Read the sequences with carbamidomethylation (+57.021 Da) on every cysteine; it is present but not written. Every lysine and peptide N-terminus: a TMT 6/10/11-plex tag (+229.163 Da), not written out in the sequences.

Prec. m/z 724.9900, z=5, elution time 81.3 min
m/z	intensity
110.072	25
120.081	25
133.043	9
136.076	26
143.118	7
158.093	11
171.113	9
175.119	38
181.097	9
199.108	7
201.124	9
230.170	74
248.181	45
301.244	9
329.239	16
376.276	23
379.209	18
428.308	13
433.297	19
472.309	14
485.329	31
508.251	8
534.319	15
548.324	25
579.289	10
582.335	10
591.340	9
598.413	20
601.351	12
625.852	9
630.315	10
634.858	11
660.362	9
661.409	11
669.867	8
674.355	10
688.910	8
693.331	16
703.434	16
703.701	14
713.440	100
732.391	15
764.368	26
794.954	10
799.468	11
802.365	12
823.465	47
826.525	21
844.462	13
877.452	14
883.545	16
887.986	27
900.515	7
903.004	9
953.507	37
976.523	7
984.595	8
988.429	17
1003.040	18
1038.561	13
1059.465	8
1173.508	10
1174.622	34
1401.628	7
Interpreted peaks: y1 +R 175.119; y3 +GF 379.209; y4 +E 508.251; y5 +A 579.289; y6 +N 693.331; y7 +A 764.368; y8 +I 877.452; y9 +V 976.523; y11 +PT 1174.622; y13(2+) +GK 794.954; y14(2+) +G 823.465; y15(2+) +E 887.986; y16(2+) +M 953.507; y17(2+) +V 1003.040; y18(2+) +A 1038.561; b1 +V 329.239; b2 +V 428.308; b3 +G 485.329; b4 +I 598.413; b5 +D 713.440; b6 +L 826.525; b7 +G 883.545; b8 +T 984.595; y1-17 158.093; a1 301.244; int. GI-28 143.118; int. GI 171.113; int. PT-18 181.097; int. PT 199.108; int. TV 201.124; int. GGK 472.309; int. EGGK 601.351; immonium F 120.081; immonium C(cam) 133.043; whole tag 230.170
Candidate: VVGIDLGTTNSCVAVMEGGKPTVIANAEGFR (99%)
Explained intensity: 64%
Observed mass: 3619.914 Da
Residues the ladder does not order: T9-V13, G19-K20, P21-T22, G29-F30
Probable co-eluting peptide: TDVELGVQSLTPIATIER [z=3] - b4 674.355; y7 799.468; b6 844.462; y8 900.515

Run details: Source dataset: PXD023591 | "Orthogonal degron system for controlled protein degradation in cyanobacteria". The sample originates from Synechococcus elongatus PCC 7942 = FACHB-805. Recorded for this sample: strain: PCC 7942; method: TMT labelling, nanoLC-MS/MS Q Exactive HF-X, HCD DDA; mixed conditions: uninduced, 2 h induced, 4 h induced degron system (3 replicates each). Peptides were generated by digestion with trypsin.